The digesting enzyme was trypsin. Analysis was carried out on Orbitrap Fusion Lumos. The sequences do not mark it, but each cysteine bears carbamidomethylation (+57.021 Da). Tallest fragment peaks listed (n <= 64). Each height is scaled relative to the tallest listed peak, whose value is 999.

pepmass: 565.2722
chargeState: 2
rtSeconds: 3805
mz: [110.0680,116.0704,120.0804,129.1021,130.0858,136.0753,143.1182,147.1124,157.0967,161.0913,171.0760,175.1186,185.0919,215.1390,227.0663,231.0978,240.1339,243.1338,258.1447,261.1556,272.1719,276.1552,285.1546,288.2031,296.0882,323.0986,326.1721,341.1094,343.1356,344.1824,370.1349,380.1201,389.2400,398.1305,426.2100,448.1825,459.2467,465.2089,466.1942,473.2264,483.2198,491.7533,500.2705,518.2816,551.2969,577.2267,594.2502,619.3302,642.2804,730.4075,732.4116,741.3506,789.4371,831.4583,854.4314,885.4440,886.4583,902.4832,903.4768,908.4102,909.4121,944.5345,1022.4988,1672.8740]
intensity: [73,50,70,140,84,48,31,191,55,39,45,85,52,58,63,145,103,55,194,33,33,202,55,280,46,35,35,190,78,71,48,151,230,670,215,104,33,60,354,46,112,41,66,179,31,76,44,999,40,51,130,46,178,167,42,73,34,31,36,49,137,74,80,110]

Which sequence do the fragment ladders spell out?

Since the precursor at m/z 565.2722 has charge 2+, its neutral mass is 1128.530 Da.

y ladder, read from the C-terminal end, beginning with water plus a proton (19.018):
y1 147.1124: +128.0946 = K
y2 276.1552: +129.0428 = E
y3 389.2400: +113.0848 = L/I
y4 518.2816: +129.0416 = E
y5 619.3302: +101.0486 = T
y6 732.4116: +113.0814 = L/I
y7 789.4371: +57.0255 = G
y8 903.4768: +114.0397 = N
End of the y ladder to MH+: 226.06 = a gap, not read here

With a proton (1.007) as the starting point, the b ladder from the N-terminus reads:
b(n) 227.0663: +226.0590 = a gap, not read here
b(n) 341.1094: +114.0431 = N
b(n) 398.1305: +57.0211 = G

Partial sequence: (226.0590 Da)NGLTELEK. Any L could be I.

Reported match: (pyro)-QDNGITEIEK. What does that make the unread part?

(pyro)-QD weighs 226.059, for the gap of 226.0590.
Its calculated mass is 1128.530 Da, and the precursor gives 1128.530.

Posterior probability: 99%
Fragment matches: 619.3302 [y5] | 398.1305 [b4] | 389.2400 [y3] | 276.1552 [y2] | 258.1447 [y2-H2O] | 147.1124 [y1] | 341.1094 [b3] | 518.2816 [y4] | 789.4371 [y7] | 380.1201 [b4-H2O] | 231.0978 [int TE] | 129.1021 [y1-H2O] | 732.4116 [y6] | 130.0858 [y1-NH3] | 344.1824 [int ITE] | 500.2705 [y4-H2O] | 227.0663 [b2] | 215.1390 [int IT] | 243.1338 [int EI] | 285.1546 [int NGI] | 370.1349 [a4] | 473.2264 [int TEIE] | 594.2502 [b6-H2O] | 903.4768 [y8] | 326.1721 [int ITE-H2O] | 323.0986 [b3-H2O] | 886.4583 [y8-NH3]